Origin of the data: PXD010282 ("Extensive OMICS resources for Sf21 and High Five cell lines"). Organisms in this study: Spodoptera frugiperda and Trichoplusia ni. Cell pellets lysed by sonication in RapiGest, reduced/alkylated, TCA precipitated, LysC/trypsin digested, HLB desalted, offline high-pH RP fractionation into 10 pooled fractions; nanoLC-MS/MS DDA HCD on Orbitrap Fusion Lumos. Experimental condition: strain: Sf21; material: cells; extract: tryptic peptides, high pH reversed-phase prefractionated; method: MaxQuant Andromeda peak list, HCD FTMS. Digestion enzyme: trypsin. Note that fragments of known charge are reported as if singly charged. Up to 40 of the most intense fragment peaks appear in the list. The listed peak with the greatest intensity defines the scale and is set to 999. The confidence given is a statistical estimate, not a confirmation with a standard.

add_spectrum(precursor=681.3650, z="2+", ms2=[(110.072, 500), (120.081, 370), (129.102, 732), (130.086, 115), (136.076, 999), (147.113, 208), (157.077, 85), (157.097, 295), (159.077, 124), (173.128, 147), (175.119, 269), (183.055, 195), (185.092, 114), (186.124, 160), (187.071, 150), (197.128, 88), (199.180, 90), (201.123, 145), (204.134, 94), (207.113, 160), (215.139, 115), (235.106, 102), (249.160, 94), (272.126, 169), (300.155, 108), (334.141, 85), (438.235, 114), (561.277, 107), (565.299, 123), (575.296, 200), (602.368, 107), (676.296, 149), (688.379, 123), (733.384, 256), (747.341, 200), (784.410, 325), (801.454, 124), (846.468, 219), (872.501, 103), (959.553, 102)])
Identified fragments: 136.076 [imm(Y)], 129.102 [a2], 110.072 [imm(H)], 120.081 [imm(F)], 157.097 [b2], 147.113 [y1], 575.296 [y5], 186.124 [y2-H2O], 207.113 [YA-CO internal], 187.071 [AD internal], 801.454 [y7], 159.077 [AD-CO internal], 688.379 [y6], 130.086 [y1-NH3], 438.235 [y4], 872.501 [y8], 235.106 [YA internal], 204.134 [y2], 334.141 [ADF internal]
Assignment: GVADFAIIHYAGK
Confidence in the match: firm, 99%
Modifications: none; Chemical formula: C64H96N16O17; Calculated monoisotopic mass: 1360.7139 Da; Mass error: +1.1 ppm; Cleavages seen: 8 of 12; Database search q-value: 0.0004; Order not shown by the fragments: G1-V2, A3-F5, Y10-A11